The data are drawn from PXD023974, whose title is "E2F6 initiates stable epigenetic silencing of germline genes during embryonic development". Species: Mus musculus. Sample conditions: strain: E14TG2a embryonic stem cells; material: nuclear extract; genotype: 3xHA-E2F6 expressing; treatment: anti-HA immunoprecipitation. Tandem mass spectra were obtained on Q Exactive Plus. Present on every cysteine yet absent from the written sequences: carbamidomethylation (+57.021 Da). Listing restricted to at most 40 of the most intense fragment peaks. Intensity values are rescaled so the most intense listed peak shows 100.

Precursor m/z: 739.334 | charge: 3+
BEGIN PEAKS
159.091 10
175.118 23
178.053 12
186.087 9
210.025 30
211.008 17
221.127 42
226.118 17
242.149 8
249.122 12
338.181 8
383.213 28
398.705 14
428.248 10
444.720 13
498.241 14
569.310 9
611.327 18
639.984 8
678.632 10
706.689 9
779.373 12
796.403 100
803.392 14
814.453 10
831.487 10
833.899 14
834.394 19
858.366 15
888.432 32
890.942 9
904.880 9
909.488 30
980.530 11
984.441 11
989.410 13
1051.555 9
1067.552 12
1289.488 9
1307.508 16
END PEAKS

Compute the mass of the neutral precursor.
Evaluating 3 × (m/z − 1.00728) gives 2214.980 Da.

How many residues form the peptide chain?
Peptide length = 20 residues.

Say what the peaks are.
m/z 175.12: y1
m/z 383.21: y3
m/z 498.24: y4
m/z 611.33: y5
m/z 796.40: y7
m/z 398.71: y7 2+
m/z 909.49: y8
m/z 980.53: y9
m/z 1067.55: y10
m/z 984.44: y18 2+
m/z 249.12: b2
m/z 858.37: b8
m/z 989.41: b9
m/z 1307.51: b12
m/z 1289.49: b12-H2O
m/z 221.13: a2
m/z 186.09: internal GQ
m/z 242.15: internal QL

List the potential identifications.
TFDSAHAQMCSAIGQLDHAR (almost certain, 99%)